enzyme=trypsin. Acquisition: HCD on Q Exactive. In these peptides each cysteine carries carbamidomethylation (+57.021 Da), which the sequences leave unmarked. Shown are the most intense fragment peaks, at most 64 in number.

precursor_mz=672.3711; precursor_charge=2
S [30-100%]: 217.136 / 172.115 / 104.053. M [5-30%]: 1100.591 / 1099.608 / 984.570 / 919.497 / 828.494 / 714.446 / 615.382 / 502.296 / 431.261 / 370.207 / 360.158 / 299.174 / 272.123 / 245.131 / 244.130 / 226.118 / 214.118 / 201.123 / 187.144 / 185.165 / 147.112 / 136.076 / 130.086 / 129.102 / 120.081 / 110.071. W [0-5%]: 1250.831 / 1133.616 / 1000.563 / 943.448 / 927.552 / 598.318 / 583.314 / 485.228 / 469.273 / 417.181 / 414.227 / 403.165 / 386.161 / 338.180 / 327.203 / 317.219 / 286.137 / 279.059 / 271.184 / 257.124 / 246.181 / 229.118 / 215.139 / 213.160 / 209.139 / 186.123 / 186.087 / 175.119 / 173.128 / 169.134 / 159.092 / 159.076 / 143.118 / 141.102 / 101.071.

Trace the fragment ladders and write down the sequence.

The neutral mass calculated from the precursor m/z 672.3711 and charge 2+ is 1342.728 Da.

With water plus a proton (19.018) as the starting point, the y ladder from the C-terminus reads:
y1 147.112: +128.094 = K
y2 246.181: +99.069 = V
y3 317.219: +71.038 = A
y4 431.261: +114.042 = N
y5 502.296: +71.035 = A
y6 615.382: +113.086 = L/I
y7 714.446: +99.064 = V
y8 828.494: +114.048 = N
y9 927.552: +99.058 = V
y10 984.570: +57.018 = G
y11 1099.608: +115.038 = D
Step from the final y ion to the whole peptide (MH+): 244.13 = a gap consistent with F + P, or L/I + M

b ions read from the N-terminal end; the starting point is a proton (1.007):
b2 245.131: +244.124 = a gap consistent with F + P, or L/I + M
b3 360.158: +115.027 = D
b4 417.181: +57.023 = G

The steps fix <gap 244.124>DGVNVLANAVK, where a mass stands for residues that they leave open. Read L as L or I.

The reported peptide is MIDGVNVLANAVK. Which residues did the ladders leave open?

- MI: calculated 244.125, observed 244.124
Total: 1342.728 Da calculated, 1342.728 Da from the precursor.

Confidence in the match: firm
Ion assignments:
104.053  imm M
129.102  y1-H2O
130.086  y1-NH3
147.112  y1
185.165  internal VL-CO
186.087  internal AN
186.123  internal VN-CO
201.123  internal ID-CO
213.160  internal VL
214.118  internal VN
217.136  a2
229.118  internal ID
245.131  b2
246.181  y2
257.124  internal ANA
272.123  internal DGV
286.137  internal IDG
317.219  y3
327.203  internal NVL
360.158  b3
370.207  internal GVNV
414.227  y4-NH3
417.181  b4
431.261  y4
502.296  y5
615.382  y6
714.446  y7
828.494  y8
927.552  y9
984.570  y10
1099.608  y11